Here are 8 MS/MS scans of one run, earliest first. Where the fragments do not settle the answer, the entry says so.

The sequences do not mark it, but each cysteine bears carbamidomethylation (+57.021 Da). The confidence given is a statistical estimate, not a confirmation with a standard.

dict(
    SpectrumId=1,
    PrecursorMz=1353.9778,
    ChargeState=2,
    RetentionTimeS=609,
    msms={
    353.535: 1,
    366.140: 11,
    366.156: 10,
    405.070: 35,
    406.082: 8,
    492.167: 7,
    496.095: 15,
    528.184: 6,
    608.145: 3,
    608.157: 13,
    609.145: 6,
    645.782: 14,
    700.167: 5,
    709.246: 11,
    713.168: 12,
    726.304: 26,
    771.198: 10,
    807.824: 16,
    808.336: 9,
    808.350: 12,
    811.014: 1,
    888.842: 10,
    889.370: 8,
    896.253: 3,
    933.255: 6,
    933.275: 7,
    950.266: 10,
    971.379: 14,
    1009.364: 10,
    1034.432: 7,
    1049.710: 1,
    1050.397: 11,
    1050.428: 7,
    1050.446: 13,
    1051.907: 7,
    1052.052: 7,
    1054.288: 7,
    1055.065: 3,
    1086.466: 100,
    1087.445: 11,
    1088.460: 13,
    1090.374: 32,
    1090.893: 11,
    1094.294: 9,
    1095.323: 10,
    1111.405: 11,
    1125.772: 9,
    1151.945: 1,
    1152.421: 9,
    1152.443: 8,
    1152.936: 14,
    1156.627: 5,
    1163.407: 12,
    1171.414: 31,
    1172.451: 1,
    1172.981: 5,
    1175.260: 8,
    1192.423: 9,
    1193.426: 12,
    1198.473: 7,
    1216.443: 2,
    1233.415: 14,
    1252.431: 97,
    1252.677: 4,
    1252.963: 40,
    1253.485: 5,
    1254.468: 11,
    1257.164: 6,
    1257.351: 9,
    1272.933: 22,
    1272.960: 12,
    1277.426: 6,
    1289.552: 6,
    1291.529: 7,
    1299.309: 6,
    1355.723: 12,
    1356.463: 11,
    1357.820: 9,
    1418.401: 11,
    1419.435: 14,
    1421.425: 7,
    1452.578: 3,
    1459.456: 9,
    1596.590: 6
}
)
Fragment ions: none
Proposed peptides: unidentified

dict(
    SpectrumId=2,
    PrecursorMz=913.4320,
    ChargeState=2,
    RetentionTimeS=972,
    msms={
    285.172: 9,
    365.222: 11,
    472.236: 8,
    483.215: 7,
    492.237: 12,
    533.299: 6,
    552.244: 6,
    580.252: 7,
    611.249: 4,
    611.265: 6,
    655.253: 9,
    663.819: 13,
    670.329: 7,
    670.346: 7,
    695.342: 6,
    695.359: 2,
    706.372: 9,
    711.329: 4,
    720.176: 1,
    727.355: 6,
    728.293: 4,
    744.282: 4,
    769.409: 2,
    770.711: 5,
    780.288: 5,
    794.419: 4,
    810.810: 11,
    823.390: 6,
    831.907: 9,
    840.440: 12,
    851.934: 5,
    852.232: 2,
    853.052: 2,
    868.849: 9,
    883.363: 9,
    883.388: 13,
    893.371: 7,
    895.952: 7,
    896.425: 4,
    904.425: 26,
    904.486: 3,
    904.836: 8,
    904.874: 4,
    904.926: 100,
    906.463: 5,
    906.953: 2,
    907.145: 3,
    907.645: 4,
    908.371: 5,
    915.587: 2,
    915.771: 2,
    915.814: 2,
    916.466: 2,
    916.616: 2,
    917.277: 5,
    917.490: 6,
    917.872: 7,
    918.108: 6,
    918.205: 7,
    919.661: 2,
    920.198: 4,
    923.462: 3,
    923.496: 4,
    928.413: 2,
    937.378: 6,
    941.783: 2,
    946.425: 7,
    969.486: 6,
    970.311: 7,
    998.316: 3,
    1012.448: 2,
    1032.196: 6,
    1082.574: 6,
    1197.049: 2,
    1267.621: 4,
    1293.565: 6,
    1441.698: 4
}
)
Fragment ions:
mz,ion
365.222,int VHK
611.265,b5-H2O
663.819,y11 2+
670.346,y5
711.329,b12 2+
769.409,y6
840.440,y7
904.425,parent-H2O 2+
904.926,parent-NH3 2+
969.486,y8
1082.574,y9
1293.565,b11
Proposed peptides:
  QEELEDLEAVHKEEK: medium

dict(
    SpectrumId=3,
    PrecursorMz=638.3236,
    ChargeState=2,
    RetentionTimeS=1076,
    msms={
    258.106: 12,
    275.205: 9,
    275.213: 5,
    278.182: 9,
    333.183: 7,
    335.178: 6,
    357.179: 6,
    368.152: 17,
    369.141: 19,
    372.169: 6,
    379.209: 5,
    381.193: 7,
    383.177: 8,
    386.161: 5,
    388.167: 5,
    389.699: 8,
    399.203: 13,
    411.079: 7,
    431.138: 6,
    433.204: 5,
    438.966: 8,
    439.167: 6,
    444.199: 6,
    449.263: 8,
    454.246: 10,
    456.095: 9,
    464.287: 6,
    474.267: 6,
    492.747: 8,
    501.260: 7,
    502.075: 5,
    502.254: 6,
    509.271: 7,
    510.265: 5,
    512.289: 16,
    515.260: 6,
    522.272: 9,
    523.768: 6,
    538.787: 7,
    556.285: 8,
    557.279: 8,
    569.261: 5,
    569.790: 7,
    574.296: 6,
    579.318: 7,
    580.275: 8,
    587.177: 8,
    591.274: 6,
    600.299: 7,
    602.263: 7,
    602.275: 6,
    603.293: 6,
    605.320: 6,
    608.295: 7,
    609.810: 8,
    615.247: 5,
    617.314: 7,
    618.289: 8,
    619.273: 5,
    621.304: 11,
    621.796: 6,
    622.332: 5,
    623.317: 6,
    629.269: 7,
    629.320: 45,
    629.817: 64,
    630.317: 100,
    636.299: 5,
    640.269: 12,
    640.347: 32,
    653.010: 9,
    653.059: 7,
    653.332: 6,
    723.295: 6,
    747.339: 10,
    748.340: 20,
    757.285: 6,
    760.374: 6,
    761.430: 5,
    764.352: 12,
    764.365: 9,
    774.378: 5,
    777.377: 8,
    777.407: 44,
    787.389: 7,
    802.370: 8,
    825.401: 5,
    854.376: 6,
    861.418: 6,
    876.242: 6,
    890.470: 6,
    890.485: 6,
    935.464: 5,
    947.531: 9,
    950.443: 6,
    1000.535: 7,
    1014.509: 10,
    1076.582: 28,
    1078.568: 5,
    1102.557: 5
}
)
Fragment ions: none
Proposed peptides: none found

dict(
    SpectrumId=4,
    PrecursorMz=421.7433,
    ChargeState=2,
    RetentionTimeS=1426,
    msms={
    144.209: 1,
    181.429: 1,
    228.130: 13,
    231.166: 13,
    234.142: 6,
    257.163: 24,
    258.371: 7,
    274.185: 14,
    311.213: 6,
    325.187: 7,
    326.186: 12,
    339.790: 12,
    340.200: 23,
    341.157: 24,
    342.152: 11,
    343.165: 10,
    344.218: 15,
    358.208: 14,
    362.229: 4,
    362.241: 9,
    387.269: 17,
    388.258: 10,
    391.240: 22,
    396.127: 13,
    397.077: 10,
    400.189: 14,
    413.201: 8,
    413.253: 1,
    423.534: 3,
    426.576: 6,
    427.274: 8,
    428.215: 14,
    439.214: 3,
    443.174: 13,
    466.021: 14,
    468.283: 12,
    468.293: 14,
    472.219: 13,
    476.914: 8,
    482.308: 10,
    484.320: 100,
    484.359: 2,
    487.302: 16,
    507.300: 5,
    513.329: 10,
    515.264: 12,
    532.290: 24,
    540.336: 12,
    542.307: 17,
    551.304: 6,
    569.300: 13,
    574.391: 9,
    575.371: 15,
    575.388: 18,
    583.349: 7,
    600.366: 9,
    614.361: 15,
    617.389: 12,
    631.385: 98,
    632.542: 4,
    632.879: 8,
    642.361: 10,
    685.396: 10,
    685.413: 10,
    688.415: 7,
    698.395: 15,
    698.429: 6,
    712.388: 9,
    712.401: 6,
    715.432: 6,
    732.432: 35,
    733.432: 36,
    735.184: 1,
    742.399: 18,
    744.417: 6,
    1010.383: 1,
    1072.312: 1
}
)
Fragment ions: none
Proposed peptides: unassigned

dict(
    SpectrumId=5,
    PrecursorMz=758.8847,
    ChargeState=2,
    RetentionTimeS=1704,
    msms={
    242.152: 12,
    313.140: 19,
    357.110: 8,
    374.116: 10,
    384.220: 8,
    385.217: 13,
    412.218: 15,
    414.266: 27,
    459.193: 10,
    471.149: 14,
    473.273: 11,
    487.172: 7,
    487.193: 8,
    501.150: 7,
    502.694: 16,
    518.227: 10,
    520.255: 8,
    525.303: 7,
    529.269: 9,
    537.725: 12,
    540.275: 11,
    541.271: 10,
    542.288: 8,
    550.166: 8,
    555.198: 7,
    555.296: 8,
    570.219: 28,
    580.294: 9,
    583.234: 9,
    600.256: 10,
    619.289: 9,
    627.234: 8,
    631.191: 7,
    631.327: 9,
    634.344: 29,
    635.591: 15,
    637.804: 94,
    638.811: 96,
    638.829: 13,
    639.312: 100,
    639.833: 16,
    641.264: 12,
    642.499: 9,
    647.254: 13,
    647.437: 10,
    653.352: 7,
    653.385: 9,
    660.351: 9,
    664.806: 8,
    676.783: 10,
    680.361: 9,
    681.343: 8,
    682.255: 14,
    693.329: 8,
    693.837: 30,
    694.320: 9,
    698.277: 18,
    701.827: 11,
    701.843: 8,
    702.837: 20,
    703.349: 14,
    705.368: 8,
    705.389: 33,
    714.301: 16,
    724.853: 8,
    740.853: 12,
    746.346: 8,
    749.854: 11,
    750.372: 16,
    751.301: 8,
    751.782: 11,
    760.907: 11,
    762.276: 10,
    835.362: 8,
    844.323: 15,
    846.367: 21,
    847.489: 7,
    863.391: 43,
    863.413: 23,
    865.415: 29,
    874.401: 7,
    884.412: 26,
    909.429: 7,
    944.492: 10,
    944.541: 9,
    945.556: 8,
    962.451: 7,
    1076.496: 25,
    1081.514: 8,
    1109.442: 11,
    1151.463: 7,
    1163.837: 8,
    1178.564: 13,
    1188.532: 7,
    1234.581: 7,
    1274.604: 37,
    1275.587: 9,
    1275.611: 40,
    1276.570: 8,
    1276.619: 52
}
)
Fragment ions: none
Proposed peptides: no confident match

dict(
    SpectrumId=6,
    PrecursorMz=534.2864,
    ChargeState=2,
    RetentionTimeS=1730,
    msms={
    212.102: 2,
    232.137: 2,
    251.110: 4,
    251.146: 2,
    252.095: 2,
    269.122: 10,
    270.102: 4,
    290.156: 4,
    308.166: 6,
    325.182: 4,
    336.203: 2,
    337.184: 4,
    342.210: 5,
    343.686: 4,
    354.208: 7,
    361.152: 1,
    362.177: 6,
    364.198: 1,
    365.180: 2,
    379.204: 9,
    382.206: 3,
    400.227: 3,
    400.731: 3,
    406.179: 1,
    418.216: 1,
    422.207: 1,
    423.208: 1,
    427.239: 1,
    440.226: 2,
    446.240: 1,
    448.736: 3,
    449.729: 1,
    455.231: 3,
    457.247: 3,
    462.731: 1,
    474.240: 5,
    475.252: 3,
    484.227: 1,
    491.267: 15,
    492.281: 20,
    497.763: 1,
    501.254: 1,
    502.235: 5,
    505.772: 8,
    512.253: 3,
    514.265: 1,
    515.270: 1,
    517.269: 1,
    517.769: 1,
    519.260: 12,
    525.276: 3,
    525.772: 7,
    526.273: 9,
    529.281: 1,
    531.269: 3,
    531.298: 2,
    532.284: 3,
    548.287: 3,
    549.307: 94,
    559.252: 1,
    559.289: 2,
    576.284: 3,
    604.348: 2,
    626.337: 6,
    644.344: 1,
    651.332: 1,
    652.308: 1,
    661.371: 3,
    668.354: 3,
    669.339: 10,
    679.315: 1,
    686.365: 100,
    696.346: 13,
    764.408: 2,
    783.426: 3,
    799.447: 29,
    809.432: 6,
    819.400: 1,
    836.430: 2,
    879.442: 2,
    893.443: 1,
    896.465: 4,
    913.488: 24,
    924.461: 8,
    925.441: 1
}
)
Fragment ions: none
Proposed peptides: none found

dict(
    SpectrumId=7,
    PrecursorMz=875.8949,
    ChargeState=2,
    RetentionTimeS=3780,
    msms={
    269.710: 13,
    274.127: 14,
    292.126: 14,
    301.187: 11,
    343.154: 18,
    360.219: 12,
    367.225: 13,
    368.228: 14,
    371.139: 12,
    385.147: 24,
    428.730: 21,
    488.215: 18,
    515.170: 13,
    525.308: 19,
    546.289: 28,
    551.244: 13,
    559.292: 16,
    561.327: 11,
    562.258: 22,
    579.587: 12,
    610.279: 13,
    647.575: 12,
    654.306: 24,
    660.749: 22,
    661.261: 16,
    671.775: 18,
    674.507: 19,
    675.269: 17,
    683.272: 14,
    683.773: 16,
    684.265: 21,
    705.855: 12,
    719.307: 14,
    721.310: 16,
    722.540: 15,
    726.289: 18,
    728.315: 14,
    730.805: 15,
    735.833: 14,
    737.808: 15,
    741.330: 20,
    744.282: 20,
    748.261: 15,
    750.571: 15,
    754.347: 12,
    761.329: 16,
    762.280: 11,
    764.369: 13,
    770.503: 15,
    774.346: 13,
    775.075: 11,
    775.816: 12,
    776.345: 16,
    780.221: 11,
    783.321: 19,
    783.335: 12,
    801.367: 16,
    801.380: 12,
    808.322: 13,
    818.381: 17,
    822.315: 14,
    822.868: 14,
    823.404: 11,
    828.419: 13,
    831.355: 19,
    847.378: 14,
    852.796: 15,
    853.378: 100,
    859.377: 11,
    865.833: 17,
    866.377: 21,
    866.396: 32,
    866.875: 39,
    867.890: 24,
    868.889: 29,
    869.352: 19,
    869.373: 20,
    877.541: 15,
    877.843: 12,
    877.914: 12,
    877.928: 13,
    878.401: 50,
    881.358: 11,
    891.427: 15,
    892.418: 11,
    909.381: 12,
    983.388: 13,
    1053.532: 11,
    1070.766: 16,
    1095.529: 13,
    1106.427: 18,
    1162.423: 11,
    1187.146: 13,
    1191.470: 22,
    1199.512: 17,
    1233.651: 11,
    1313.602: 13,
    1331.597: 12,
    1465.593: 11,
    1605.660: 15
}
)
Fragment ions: none
Proposed peptides: not identified

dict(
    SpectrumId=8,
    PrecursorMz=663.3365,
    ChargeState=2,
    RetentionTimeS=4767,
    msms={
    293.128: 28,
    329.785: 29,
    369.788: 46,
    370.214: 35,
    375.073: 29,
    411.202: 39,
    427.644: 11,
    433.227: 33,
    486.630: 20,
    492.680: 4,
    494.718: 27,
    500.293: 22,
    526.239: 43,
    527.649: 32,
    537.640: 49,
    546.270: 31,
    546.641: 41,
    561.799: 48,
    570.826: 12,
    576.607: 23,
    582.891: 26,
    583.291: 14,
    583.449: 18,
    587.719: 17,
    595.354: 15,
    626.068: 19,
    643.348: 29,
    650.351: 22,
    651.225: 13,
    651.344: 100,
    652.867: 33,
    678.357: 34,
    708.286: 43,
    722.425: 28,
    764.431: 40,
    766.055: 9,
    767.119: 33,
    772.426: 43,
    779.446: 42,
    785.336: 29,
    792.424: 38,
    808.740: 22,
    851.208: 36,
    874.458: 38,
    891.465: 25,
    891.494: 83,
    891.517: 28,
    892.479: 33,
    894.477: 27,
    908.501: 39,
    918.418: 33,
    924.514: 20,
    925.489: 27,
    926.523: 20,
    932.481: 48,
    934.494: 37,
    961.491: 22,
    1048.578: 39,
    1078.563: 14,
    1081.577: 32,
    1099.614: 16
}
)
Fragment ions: none
Proposed peptides: no peptide assigned

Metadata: Sample conditions: organism: Macaca fascicularis; material: sperm. Proteins were cut into peptides with trypsin. The experiment used timsTOF Pro as its mass spectrometer.